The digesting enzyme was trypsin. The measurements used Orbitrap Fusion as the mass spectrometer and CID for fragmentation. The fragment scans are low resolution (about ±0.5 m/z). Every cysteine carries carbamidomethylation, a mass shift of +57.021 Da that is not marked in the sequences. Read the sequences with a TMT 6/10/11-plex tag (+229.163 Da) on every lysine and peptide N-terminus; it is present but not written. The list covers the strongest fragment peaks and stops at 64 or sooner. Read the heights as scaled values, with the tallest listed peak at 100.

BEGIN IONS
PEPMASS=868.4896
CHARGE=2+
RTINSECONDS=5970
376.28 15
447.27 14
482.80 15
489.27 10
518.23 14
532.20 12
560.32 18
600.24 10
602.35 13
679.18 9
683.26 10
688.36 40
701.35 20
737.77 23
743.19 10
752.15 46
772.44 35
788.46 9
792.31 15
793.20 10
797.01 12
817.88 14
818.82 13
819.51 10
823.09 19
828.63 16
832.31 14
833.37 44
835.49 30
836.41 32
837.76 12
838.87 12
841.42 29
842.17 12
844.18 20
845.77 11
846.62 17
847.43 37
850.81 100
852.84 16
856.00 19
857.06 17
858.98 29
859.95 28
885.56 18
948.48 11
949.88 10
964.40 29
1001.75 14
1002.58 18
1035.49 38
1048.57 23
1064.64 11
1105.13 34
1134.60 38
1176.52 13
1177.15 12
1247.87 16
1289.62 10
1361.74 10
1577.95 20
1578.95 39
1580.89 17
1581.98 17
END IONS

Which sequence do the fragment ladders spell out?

Precursor m/z 868.4896 at 2+ works out to 1734.965 Da neutral mass.

y series, reading in from the C-terminus, initial value water plus a proton (19.018):
y 489.27: +470.25 = a gap that fits K(+229.16) + L/I (order open)
y 602.35: +113.08 = L/I
y 701.35: +99.00 = V
y 772.44: +71.09 = A
y 885.56: +113.12 = L/I
y 1048.57: +163.01 = Y
y 1176.52: +127.95 = Q
y 1289.62: +113.10 = L/I
How far from the last y ion to MH+? 446.35 = a gap that fits C(+57.02) + G, after taking off the terminal +229.16 (order open)

b series read N-terminus first; origin at a proton (1.007):
b2 447.27: +446.26 = a gap that fits C(+57.02) + G, after taking off the terminal +229.16 (order open)
b3 560.32: +113.05 = L/I
b4 688.36: +128.04 = Q
b6 964.40: +276.04 = a gap that fits E + F, or E + M(+15.99), or L/I + Y (order open)
b7 1035.49: +71.09 = A
b8 1134.60: +99.11 = V
b10 1361.74: +227.14 = a gap that fits A + R, or L/I + N, or Q + V (order open)
Delta mass, final b ion to full peptide (MH+ minus water): 356.22 = an unresolved gap

Across the two ladders, b 1361.74 to the complement of y 489.27: 114.03 = N

Together the steps give [446.26]LQYLAVLN[356.22], with each open stretch written as its mass. Each L may be isoleucine.

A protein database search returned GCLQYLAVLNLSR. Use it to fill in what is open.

The gap of 446.26 is (tmt)-GC(cam), calculated 446.215.
The gap of 356.22 is LSR, calculated 356.217.
Its calculated mass is 1734.965 Da, and the precursor gives 1734.965.

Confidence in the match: 99%
Matched peaks: b2 (447.27) | y4 (489.27) | a3 (532.20) | b3 (560.32) | y5 (602.35) | b4 (688.36) | y6 (701.35) | y7 (772.44) | b5-18 (833.37) | y8 (885.56) | b6 (964.40) | b7 (1035.49) | y9 (1048.57) | b8 (1134.60) | y10 (1176.52) | y11 (1289.62) | b10 (1361.74)